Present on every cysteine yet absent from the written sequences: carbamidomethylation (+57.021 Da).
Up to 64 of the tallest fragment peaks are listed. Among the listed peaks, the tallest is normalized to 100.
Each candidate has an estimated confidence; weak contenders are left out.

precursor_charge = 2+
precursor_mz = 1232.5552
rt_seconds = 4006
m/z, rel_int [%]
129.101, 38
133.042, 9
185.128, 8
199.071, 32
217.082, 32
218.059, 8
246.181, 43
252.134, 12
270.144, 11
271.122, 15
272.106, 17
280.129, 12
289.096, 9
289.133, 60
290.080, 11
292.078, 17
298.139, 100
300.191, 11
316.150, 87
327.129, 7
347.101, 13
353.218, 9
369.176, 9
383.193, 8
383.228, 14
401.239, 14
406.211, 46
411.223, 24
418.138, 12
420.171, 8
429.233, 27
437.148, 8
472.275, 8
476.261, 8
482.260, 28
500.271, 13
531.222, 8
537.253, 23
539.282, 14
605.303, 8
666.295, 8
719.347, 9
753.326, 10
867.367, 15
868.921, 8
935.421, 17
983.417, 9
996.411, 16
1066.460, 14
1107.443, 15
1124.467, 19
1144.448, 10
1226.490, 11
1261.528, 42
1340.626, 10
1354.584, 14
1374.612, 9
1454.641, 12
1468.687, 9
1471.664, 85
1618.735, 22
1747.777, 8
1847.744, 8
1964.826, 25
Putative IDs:
1) ESVLAGCEFPLHQENSEMCKV (confidence 99%)
Formula: C103H162N28O36S3 | Share of listed intensity explained: 81% | Bonds covered: 17 of 20 | From protein: Microsomal triglyceride transfer protein large subunit (MTTP, P55157) | Protein positions: 860-880 | Taxon: Homo sapiens | Observed mass: 2463.096 Da
Matched peaks: 133.04 immonium C(cam) | 185.13 LA internal | 199.07 b2-H2O+ | 217.08 b2+ | 218.06 GC internal | 246.18 y2+ | 289.10 AGC internal | 289.13 CK internal | 290.08 CE internal | 292.08 MC internal | 298.14 b3-H2O+ | 300.19 SVL internal | 316.15 b3+ | 347.10 GCE internal | 401.24 a4+ | 406.21 y3+ | 411.22 b4-H2O+ | 418.14 AGCE internal | 420.17 MCK internal | 429.23 b4+ | 437.15 CEF internal | 472.28 a5+ | 476.26 PLHQ internal | 482.26 b5-H2O+ | 500.27 b5+ | 537.25 y4+ | 539.28 b6-H2O+ | 605.30 PLHQE internal | 666.30 y5+ | 719.35 PLHQEN internal | 753.33 y6+ | 867.37 y7+ | 996.41 y8+ | 1066.46 y18-NH3++ | 1107.44 y9-NH3+ | 1124.47 y9+ | 1261.53 y10+ | 1340.63 b12+ | 1374.61 y11+ | 1454.64 y12-NH3+ | 1468.69 b13+ | 1471.66 y12+ | 1618.74 y13+ | 1747.78 y14+ | 1964.83 y16+

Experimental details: The biological material was derived from Homo sapiens. Conditions of this sample: clinical group: histologically normal; time: fetal; material: liver; extract: basic reversed-phase peptide fractionation; method: basic reversed-phase fractionation, LTQ Orbitrap Elite; fraction: 18. Ions fragmented via HCD.